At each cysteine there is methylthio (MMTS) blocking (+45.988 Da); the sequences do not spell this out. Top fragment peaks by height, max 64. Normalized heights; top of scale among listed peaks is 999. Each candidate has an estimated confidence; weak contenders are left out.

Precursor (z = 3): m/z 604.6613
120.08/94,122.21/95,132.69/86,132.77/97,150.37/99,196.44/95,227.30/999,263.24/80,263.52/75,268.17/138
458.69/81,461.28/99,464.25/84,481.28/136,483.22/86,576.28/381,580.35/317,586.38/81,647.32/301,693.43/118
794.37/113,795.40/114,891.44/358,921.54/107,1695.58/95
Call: PAVVNVIIDPFAGAESGR
How sure: strong
Modifications: none | Formula: C81H130N22O25 | Precursor mass error: +2.4 ppm | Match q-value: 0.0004
Fragment ions: 576.28 [y(6)]; 647.32 [y(7) +A]; 794.37 [y(8) +F]; 891.44 [y(9) +P]; 268.17 [b(3) +PAV]; 481.28 [b(5) +VN]; 580.35 [b(6) +V]; 693.43 [b(7) +I]; 921.54 [b(9) +ID]; 464.25 [b(5)-NH3]; 120.08 [imm. F]

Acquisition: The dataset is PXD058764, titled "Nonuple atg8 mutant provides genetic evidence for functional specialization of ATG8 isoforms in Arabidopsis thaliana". The sample was taken from Arabidopsis thaliana. Sample conditions: strain: Col-0; material: seedlings, 7-day-old; extract: streptavidin pull-down of biotinylated proteins, on-bead trypsin digest. The protease here was trypsin. Acquired on Orbitrap Exploris 480 with HCD.